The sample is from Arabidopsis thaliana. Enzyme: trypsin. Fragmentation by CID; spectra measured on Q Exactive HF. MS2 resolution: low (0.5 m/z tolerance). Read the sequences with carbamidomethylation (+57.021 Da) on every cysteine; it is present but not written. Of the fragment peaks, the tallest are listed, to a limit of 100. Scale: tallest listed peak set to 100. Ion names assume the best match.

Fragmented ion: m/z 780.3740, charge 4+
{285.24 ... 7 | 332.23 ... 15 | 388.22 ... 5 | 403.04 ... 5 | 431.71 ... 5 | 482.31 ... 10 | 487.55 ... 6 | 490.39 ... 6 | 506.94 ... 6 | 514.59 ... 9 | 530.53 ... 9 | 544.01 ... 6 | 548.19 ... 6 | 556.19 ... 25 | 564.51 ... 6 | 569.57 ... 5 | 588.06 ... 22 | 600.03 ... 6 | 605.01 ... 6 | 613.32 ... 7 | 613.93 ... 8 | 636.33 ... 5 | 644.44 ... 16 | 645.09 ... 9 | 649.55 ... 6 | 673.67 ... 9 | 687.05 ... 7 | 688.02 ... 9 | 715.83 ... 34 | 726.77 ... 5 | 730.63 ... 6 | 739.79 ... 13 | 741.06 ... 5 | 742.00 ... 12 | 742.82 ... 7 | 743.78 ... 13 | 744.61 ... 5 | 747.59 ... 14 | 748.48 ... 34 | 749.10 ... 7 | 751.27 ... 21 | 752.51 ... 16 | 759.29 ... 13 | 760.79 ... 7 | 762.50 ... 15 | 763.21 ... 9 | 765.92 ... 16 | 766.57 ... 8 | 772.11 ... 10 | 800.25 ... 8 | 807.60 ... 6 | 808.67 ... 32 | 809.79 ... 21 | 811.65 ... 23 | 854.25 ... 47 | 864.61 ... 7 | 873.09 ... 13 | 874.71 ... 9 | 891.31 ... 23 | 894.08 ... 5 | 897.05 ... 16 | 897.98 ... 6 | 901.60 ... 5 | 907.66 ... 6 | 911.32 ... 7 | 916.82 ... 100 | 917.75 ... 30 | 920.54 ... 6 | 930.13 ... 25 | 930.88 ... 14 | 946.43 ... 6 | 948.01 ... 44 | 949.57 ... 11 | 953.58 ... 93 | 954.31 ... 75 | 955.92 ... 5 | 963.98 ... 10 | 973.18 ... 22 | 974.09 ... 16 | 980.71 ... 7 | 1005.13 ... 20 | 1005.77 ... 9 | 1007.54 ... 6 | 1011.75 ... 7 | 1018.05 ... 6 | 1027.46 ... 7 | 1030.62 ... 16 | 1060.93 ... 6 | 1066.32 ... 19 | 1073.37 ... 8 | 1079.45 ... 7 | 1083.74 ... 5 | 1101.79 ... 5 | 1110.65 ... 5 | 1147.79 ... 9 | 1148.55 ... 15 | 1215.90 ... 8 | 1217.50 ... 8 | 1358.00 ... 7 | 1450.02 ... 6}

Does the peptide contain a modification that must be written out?
Nope.

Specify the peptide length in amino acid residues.
Length: 25 residues.

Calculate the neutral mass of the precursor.
Take the m/z, subtract 1.00728, multiply what remains by 4, and you get 3117.467 Da.

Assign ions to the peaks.
482.31 is y7++, 1110.65 is y8 +F, 613.32 is y9++ +D, 808.67 is y12++ +DQF, 873.09 is y13++ +E, 916.82 is y14++ +S, 973.18 is y15++ +I, 1030.62 is y16++ +D, 1066.32 is y17++ +A, 1147.79 is y18++ +Y, 1215.90 is y19++ +H, 897.05 is y21+++ +EK, 930.13 is y22+++ +V, 953.58 is y23+++ +A, 332.23 is b3 +FLA, 530.53 is b9++, 588.06 is b10++ +D, 644.44 is b11++ +I, 688.02 is b12++ +S, 1005.13 is b17++, 285.24 is y2-H2O, 946.43 is y7-NH3, 963.98 is y15-H2O++

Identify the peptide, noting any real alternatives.
FLAVEKHYADISEDQFDFHSYCLRK (99%)

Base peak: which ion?
The ion at m/z 916.82 is y14++, corresponding to the last 14 residues (SEDQFDFHSYCLRK), charge 2+.